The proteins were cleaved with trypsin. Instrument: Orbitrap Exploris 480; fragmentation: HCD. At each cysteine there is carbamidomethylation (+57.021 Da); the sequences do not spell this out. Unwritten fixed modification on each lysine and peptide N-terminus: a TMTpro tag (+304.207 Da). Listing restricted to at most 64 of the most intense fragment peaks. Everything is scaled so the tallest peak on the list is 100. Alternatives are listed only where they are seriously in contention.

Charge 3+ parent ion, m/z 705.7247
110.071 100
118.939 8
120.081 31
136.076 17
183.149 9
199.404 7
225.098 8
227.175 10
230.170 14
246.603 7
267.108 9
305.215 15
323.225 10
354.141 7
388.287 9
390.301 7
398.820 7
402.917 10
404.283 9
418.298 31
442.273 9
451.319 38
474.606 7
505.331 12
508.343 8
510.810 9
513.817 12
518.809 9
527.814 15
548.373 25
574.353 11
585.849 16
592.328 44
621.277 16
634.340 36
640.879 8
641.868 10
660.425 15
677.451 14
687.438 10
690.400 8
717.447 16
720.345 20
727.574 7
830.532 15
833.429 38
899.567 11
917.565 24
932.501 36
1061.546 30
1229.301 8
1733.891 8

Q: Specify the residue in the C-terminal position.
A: The residue is arginine (R).

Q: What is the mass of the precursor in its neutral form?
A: 2114.152 Da, from (m/z − 1.00728) × 3.

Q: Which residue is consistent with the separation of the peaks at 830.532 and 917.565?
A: A gap of 87.033 fits serine (S), residue mass 87.032.

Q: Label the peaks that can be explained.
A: 621.277 [y6]; 720.345 [y7 +V]; 833.429 [y8 +I]; 932.501 [y9 +V]; 1061.546 [y10 +E]; 418.298 [b1 +L]; 660.425 [b3 +IE]; 717.447 [b4 +G]; 830.532 [b5 +L]; 917.565 [b6 +S]; 527.814 [b7++ +H]; 641.868 [b9++ +EV]; 518.809 [b7-H2O++]; 390.301 [a1]; 225.098 [internal SH]; 267.108 [internal HE]; 354.141 [internal SHE]; 110.071 [immonium H]; 305.215 [intact tag]

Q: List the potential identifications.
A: LIEGLSHEVIVSAACGR
Match probability: 0.99

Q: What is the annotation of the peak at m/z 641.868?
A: The peak at m/z 641.868 is b9++: the first 9 residues (LIEGLSHEV), charge 2+.

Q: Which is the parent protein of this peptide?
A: Protein RCC2 (RCC2, Q9P258), residues 195 to 211.